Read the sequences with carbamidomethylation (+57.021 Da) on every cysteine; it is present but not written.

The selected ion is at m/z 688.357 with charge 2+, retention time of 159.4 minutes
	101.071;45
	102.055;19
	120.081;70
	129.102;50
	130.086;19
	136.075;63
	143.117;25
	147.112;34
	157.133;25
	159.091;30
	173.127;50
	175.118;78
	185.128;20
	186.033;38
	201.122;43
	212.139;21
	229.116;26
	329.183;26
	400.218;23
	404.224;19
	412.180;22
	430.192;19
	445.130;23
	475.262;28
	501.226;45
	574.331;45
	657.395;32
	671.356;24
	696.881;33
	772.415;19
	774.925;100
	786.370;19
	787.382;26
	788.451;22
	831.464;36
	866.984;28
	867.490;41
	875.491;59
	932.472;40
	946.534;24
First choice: (+27.99)-ISSNASTIVASAAR
Confidence: 55%
Next best: ISS(+27.99)NASTIVASAAR, probability 20%; IS(+27.99)SNASTIVASAAR, probability 10%
Ions assigned for the leading candidate: 175.12 (y1); 201.12 (a2); 229.12 (b2); 329.18 (internal VASA); 404.22 (y4); 412.18 (b4-H2O); 430.19 (b4); 475.26 (y5); 501.23 (b5); 574.33 (y6); 788.45 (y8); 875.49 (y9); 946.53 (y10)

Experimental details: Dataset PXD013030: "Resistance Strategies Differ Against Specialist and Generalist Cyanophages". Sample details: organism: Synechococcus; treatment: cyanophage infection. Protein cleavage by trypsin. Instrument: Q Exactive; fragmentation: HCD.